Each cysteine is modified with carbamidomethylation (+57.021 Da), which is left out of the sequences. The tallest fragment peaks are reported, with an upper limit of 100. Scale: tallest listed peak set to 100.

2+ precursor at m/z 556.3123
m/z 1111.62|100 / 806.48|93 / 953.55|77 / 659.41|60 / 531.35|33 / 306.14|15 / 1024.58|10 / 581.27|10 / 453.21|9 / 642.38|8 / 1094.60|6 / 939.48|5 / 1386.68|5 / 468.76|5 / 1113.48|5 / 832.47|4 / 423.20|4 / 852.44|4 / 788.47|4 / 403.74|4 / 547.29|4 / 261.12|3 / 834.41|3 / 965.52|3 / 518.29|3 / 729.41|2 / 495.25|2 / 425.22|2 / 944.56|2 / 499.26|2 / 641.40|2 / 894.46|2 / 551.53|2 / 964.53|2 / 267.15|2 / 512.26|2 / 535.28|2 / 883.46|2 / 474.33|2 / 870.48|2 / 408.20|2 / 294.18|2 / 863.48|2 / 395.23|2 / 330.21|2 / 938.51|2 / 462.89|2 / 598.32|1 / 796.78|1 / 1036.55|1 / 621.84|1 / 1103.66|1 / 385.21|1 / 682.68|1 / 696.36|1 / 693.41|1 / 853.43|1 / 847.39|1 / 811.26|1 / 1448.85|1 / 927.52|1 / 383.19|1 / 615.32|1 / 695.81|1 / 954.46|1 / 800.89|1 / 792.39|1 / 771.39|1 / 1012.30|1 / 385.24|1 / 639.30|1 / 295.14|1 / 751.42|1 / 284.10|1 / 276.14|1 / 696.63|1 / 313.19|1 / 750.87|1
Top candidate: SAFFQGK(hib)LK
Confidence in the match: 90%
Could also be: none found
PTMs: hydroxyisobutyrylation on K7
Formula: C53H82N12O14
Calculated monoisotopic mass: 1110.6073 Da
Mass error: +2.4 ppm
Intensity explained: 80%
Cleavages seen: 8 of 8
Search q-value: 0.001
Protein: Sterol carrier protein 2 (Scp2, P32020)
Position in protein: 516-524
Organism: Mus musculus
Observed mass: 1110.610 Da
Cleavage: one end was not made by the enzyme
Labelled peaks:
m/z 1111.62: prec
m/z 806.48: y6
m/z 953.55: y7
m/z 659.41: y5
m/z 531.35: y4
m/z 306.14: b3
m/z 1024.58: y8
m/z 581.27: b5
m/z 453.21: b4
m/z 642.38: y5-NH3
m/z 468.76: y7-NH3++
m/z 852.44: b7
m/z 403.74: y6++
m/z 547.29: int FQGK(hib)
m/z 834.41: b7-H2O
m/z 965.52: b8
m/z 425.22: a4
m/z 474.33: y3
m/z 395.23: y6-NH3++
m/z 330.21: y5++
m/z 276.14: int FQ

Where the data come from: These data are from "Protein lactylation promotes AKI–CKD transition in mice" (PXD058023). This one is from Mus musculus. Experimental condition: material: kidney. Protease for the digest: trypsin. Instrument of acquisition: timsTOF Pro. The peak lists were processed by MaxQuant, which moves fragments of known charge to their 1+ m/z.